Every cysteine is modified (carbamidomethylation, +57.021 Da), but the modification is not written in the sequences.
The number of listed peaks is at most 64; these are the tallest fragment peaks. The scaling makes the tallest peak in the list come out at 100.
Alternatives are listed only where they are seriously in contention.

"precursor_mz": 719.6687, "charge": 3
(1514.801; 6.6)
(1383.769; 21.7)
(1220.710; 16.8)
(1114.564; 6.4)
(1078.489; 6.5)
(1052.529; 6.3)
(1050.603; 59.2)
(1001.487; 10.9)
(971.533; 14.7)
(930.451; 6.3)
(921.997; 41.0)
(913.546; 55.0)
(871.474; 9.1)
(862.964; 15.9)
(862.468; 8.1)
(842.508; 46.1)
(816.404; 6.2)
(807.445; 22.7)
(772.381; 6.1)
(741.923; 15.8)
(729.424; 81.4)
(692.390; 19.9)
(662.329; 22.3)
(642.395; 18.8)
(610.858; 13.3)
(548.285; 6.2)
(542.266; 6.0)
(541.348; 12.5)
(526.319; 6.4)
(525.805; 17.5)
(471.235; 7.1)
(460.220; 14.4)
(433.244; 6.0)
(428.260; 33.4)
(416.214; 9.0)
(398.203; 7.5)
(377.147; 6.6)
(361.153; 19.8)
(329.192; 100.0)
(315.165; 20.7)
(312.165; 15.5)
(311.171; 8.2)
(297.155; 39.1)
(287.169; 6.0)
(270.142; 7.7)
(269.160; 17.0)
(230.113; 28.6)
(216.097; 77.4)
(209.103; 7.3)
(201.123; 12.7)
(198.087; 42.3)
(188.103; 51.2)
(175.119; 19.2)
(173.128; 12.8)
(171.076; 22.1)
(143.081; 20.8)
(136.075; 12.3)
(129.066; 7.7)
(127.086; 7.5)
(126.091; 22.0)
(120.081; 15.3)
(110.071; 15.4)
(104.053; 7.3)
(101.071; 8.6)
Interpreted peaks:
- 175.119: y1 +R
- 548.285: y4 +MLE
- 662.329: y5 +N
- 361.153: b3 +TMQ
- 816.404: y6-NH3
- 1078.489: y8-NH3
- 101.071: imm. Q
- 104.053: imm. M
- 120.081: imm. F
Sequence: TMQLNVGGNM[Oxidation]DFK[Carbamyl]NMLER
Estimated confidence: 0.30
Alternative assignments: TM[Oxidation]QLNVGGNMDFK[Carbamyl]NMLER (prob. 0.05)
Too few site-determining ions to place the modification firmly.
Precursor neutral mass: 2155.984 Da

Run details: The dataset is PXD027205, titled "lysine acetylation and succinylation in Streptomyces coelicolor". Origin (species): Streptomyces coelicolor. Experimental condition: strain: M145; material: mycelium cells; medium: TSB with 50 mM glucose; time: log phase, 2 days. Protease for the digest: trypsin. Peptides were fragmented with HCD and the spectra were recorded on Q Exactive HF-X.